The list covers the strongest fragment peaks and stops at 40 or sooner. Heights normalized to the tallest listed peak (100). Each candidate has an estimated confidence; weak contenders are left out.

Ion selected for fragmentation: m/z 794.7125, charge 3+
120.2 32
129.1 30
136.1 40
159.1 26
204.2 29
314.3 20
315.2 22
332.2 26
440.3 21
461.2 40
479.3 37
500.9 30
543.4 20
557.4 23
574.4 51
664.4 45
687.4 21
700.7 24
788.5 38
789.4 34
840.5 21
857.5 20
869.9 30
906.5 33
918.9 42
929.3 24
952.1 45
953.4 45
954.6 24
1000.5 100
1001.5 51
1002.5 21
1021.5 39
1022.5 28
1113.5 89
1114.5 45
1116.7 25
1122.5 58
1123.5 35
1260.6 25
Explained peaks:
204.2  y2+ +GK
332.2  y3+ +Q
479.3  y4+ +F
664.4  y6+ +NA
906.5  y8+ +LE
1021.5  y9+ +D
1122.5  y10+ +T
159.1  b2+ +SA
1000.5  b10+
500.9  b10++
1113.5  b11+ +L
557.4  b11++
1260.6  b12+ +F
129.1  y1-H2O+
314.3  y3-H2O+
461.2  y4-H2O+
857.5  a9+
120.2  Imm-F
1001.5  b10+ 13C
1022.5  y9+ 13C
1114.5  b11+ 13C
1123.5  y10+ 13C
Best candidate: SAESPRDAADLFTDLENAFQGK
Reliability: 99%
PTMs: none
Calculated mass: 2381.1135 Da
Error: +0.9 ppm
Bonds covered: 10 of 21
Observed mass: 2381.116 Da

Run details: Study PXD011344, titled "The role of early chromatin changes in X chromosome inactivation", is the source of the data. Species of origin: Mus musculus. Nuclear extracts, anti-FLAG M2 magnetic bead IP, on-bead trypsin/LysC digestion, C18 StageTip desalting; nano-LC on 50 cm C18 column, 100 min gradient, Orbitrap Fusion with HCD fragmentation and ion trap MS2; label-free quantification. Recorded for this sample: strain: TX1072 female embryonic stem cell line or derived clone; material: embryonic stem cell nuclear extract; extract: anti-FLAG immunoprecipitation, on-bead digest. The protein sample was treated with trypsin for digestion. The fragmentation method was HCD, and the measurements were made on Orbitrap Fusion. Fragment m/z values are accurate only to about 0.5.